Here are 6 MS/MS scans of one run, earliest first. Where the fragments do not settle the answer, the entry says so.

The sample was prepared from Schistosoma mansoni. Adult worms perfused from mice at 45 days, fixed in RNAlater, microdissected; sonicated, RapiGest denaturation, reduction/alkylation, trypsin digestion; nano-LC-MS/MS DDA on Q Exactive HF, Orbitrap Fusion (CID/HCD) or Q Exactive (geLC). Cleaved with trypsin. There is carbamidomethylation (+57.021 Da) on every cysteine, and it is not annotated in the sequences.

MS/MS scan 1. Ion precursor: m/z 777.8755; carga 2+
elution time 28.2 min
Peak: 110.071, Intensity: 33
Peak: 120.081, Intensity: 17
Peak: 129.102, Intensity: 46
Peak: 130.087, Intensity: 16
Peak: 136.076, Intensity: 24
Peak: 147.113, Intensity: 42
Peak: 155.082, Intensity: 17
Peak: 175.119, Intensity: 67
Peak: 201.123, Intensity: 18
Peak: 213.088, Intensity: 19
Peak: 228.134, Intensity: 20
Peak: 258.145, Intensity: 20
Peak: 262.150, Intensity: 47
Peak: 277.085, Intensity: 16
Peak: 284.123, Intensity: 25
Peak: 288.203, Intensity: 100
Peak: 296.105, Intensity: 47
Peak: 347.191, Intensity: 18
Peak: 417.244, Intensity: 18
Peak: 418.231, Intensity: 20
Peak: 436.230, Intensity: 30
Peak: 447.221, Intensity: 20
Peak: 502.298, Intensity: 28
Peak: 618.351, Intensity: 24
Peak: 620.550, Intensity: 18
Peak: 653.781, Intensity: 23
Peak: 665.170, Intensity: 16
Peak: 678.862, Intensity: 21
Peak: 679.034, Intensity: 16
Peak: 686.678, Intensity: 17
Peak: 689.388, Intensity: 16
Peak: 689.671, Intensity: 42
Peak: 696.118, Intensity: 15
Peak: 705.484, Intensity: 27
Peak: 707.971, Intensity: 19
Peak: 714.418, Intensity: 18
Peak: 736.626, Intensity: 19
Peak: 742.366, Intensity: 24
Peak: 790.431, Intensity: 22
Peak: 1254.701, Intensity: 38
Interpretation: ATEM[Oxidation]STQTASLAAQ[Deamidated]K
Confidence in the match: 85%
Labelled peaks: 129.102 y1-H2O, 130.087 y1-NH3, 147.113 y1, 155.082 b2-H2O, 258.145 y2-H2O, 284.123 b3-H2O, 347.191 y3, 418.231 y4, 618.351 y6, 689.388 y7, 790.431 y8

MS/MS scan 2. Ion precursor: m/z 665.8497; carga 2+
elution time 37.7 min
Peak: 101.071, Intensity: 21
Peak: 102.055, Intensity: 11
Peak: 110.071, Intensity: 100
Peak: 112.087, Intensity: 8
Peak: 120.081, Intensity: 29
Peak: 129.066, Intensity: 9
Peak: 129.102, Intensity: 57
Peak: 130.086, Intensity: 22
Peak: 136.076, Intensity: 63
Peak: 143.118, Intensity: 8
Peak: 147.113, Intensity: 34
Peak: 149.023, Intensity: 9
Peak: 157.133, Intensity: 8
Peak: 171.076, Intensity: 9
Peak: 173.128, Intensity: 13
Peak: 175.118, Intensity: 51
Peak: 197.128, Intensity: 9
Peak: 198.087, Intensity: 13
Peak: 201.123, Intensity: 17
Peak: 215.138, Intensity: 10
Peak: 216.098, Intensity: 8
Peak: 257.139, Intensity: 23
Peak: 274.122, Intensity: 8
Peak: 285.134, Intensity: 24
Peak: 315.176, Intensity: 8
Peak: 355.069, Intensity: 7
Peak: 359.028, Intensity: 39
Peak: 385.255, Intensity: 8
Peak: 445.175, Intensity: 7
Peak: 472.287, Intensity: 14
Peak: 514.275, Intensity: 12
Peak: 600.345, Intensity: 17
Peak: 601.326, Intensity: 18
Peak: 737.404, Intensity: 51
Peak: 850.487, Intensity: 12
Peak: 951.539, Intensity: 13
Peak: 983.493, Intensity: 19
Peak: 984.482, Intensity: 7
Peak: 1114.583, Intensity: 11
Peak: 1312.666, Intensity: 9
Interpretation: QSYTIHQSPLR isolated at M+1
Confidence in the match: 99%
Labelled peaks: 101.071 a1, 110.071 Imm-H, 112.087 Imm-R-NH3, 136.076 Imm-Y, 175.118 y1, 197.128 internal-TI-H2O, 198.087 b2-H2O, 215.138 internal-TI, 216.098 b2, 385.255 y3, 472.287 y4, 600.345 y5, 737.404 y6, 850.487 y7, 951.539 y8

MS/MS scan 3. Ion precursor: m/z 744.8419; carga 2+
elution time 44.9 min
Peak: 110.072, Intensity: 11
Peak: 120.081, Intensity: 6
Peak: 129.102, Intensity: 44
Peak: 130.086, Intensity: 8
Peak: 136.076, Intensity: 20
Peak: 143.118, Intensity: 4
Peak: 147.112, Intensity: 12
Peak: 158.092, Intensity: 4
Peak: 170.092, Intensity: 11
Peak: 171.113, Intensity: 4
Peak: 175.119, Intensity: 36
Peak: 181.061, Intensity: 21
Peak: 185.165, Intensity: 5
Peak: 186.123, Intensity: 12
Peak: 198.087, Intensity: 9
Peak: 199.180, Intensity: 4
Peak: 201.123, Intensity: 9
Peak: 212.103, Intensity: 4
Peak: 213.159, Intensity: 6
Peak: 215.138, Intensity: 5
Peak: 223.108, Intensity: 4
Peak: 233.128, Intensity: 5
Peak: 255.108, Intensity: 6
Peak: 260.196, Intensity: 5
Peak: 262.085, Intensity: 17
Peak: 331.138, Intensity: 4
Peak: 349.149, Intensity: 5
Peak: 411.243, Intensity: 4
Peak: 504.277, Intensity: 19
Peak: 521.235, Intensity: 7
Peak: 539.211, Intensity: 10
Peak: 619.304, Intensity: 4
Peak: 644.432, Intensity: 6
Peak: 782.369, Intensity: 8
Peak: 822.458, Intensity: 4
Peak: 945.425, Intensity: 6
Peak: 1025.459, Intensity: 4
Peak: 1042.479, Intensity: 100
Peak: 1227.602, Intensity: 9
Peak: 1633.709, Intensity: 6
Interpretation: NM[Oxidation]GKPYYDITDR
Confidence in the match: 75%
Labelled peaks: 136.076 Imm-Y, 158.092 y1-NH3, 175.119 y1, 186.123 internal-GK, 198.087 b2-CH4SO, 215.138 internal-IT, 255.108 b3-CH4SO, 262.085 b2, 504.277 y4, 539.211 internal-PYYD, 619.304 y5, 782.369 y6, 945.425 y7, 1025.459 y8-NH3, 1042.479 y8, 1227.602 y10

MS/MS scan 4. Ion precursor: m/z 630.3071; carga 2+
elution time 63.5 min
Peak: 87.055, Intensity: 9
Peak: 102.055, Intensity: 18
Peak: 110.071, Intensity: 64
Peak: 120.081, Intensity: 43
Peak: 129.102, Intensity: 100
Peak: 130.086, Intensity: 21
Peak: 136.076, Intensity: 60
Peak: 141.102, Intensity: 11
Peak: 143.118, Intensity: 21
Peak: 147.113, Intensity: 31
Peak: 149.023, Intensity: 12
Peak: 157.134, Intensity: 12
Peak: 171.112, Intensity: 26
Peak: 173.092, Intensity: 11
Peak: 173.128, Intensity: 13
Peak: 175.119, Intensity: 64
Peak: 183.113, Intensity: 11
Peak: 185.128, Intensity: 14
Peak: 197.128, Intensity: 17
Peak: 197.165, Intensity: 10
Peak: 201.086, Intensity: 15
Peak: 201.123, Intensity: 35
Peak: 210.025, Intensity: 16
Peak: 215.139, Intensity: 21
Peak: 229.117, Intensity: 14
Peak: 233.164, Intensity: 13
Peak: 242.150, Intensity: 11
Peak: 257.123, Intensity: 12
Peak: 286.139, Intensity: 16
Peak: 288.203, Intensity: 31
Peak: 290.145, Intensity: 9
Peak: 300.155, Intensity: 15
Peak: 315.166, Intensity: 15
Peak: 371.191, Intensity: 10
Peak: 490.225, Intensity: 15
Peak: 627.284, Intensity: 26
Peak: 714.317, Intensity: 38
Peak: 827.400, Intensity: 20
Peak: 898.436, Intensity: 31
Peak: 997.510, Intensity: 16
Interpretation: LDGLGEN[Deamidated]DLNAK
Confidence in the match: 35%
Runners-up: LDGLGENDLN[Deamidated]AK [5%]
The site of the modification is ambiguous.
Labelled peaks for the leading candidate: 87.055 Imm-N, 102.055 Imm-E, 129.102 y1-H2O, 130.086 y1-NH3, 147.113 y1, 201.123 a2, 229.117 b2, 286.139 b3, 315.166 y3-NH3

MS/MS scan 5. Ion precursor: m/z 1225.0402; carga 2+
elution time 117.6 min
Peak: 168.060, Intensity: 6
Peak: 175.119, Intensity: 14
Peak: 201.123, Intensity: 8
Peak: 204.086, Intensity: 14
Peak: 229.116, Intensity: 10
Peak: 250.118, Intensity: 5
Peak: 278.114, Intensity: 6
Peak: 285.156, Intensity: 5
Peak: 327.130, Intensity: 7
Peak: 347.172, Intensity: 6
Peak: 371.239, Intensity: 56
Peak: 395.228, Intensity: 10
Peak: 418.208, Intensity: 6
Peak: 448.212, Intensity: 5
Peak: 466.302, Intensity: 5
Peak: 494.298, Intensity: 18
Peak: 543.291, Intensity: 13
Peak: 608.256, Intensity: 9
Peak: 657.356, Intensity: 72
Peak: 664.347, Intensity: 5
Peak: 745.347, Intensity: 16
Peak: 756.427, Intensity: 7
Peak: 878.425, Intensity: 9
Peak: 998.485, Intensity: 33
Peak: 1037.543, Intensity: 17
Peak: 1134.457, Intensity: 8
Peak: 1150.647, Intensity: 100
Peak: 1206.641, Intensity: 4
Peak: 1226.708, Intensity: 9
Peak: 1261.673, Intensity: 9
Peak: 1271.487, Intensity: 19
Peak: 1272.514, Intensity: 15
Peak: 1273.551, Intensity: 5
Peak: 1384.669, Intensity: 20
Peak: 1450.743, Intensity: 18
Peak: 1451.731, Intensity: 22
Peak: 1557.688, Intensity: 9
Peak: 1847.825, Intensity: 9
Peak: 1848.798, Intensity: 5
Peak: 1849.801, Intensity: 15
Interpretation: VEAPGGYAFWVHNCDSDGDPVR isolated at M+1
Confidence in the match: 90%
Labelled peaks: 175.119 y1, 201.123 a2, 229.116 b2, 278.114 internal-GGY, 371.239 y3, 543.291 y5, 745.347 b8, 1134.457 y10, 1271.487 y11

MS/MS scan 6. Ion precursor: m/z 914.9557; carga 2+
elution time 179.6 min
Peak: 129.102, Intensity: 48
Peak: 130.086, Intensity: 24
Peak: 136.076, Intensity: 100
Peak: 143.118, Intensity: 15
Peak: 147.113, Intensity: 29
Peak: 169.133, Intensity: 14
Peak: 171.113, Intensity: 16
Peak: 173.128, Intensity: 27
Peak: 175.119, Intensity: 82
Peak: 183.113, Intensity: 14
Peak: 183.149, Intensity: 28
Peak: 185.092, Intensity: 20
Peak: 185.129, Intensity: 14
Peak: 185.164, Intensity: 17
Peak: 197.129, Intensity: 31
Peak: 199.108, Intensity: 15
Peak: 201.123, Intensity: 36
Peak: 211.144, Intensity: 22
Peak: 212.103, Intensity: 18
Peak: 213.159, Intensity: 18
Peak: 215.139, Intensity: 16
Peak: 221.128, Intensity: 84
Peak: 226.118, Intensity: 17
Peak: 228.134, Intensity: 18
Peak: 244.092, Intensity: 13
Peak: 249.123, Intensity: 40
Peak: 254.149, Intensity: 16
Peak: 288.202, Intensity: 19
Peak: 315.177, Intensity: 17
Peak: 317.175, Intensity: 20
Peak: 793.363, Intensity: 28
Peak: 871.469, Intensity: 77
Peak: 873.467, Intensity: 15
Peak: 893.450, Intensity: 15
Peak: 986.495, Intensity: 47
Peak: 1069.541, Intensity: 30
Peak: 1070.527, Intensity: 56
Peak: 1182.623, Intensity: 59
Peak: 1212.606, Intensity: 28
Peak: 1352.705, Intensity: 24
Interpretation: TFYGILM[Oxidation]DGYYSIIR isolated at M+1
Confidence in the match: 75%
Labelled peaks: 136.076 Imm-Y, 175.119 y1, 221.128 a2, 249.123 b2, 288.202 y2, 871.469 y7, 986.495 y8, 1182.623 y10-CH4SO